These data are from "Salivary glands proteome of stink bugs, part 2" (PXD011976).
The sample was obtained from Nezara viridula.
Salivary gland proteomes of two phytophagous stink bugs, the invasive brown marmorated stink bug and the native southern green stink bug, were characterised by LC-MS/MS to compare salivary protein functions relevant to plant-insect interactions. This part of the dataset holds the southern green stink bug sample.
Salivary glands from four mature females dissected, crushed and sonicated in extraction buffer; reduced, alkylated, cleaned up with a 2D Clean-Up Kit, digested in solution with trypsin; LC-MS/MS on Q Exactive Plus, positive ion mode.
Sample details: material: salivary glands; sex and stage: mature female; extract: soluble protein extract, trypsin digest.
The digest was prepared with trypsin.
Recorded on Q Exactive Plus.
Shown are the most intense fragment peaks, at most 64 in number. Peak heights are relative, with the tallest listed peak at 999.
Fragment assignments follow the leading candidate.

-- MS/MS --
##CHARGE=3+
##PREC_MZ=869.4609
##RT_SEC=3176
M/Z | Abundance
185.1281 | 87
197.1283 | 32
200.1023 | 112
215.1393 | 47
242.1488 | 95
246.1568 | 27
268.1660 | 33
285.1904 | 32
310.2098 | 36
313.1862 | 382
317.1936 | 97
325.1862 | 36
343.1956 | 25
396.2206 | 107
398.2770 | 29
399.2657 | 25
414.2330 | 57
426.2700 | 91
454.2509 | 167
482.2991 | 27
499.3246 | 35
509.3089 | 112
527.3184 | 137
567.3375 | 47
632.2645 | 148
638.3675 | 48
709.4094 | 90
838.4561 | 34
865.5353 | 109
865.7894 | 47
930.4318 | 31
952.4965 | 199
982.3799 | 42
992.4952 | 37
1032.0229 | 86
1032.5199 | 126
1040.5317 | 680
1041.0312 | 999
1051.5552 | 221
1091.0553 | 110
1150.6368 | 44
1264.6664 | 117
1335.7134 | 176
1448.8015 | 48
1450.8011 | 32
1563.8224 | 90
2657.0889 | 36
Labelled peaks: 246.1568 y2 +AR; 317.1936 y3 +A; 454.2509 y4 +H; 567.3375 y5 +L; 638.3675 y6 +A; 709.4094 y7 +A; 838.4561 y8 +E; 952.4965 y9 +N; 1051.5552 y10 +V; 1150.6368 y11 +V; 1264.6664 y12 +N; 1335.7134 y13 +A; 1448.8015 y14 +I; 1563.8224 y15 +D; 1040.5317 y21²⁺; 1091.0553 y22²⁺ +T; 185.1281 b2 +LA; 313.1862 b3 +Q; 426.2700 b4 +L; 527.3184 b5 +T; 1032.0229 y21-NH3²⁺; 509.3089 b5-H2O; 285.1904 a3; 398.2770 a4; 499.3246 a5; 197.1283 internal LT-H2O; 200.1023 internal AQ; 215.1393 internal LT; 242.1488 internal QL; 325.1862 internal QLT-H2O; 343.1956 internal QLT; 414.2330 internal AQLT; 1032.5199 y21-NH3²⁺+i; 1041.0312 y21²⁺+i
Call: LAQLTPGFSGADIANVVNEAALHAAR (near certain, 99%)
Mods: none; Elemental formula: C114H184N34O36; Calculated mass: 2605.3612 Da; Error: -0.1 ppm; Share of listed intensity explained: 87%; Residues whose order the peaks leave open: L1-A2, P6-A11, A25-R26